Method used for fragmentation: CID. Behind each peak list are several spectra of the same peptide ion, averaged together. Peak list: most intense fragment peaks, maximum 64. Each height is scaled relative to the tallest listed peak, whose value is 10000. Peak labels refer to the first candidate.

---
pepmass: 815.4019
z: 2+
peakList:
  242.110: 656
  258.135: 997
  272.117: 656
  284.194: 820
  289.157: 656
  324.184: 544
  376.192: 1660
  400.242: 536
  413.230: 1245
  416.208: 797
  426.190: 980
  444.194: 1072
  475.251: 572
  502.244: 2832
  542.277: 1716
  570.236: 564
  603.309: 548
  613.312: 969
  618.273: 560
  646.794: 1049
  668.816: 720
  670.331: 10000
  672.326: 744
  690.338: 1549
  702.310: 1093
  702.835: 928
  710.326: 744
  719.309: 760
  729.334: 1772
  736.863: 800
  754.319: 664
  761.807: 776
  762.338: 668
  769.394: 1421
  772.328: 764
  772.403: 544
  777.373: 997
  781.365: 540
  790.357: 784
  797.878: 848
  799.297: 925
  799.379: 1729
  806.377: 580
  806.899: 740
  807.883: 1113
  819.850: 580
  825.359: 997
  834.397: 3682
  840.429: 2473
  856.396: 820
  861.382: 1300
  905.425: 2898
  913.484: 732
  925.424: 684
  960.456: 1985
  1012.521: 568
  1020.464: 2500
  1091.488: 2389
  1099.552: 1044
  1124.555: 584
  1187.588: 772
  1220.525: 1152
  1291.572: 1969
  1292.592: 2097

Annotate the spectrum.
258.14	b3
416.21	a5
426.19	b5-H2O
444.19	b5
502.24	y4
618.27	b7
670.33	y6
719.31	b8
769.39	y7
772.33	b9-H2O
790.36	b9
806.38	p-H2O(2+)
806.90	p-NH3(2+)
840.43	y8
861.38	b10
960.46	b11
1012.52	y10
1099.55	y11

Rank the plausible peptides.
1. SAVGESSTAAVPAPEEK 99%

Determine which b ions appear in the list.
b3, b5, b7, b8, b9, b10 and b11.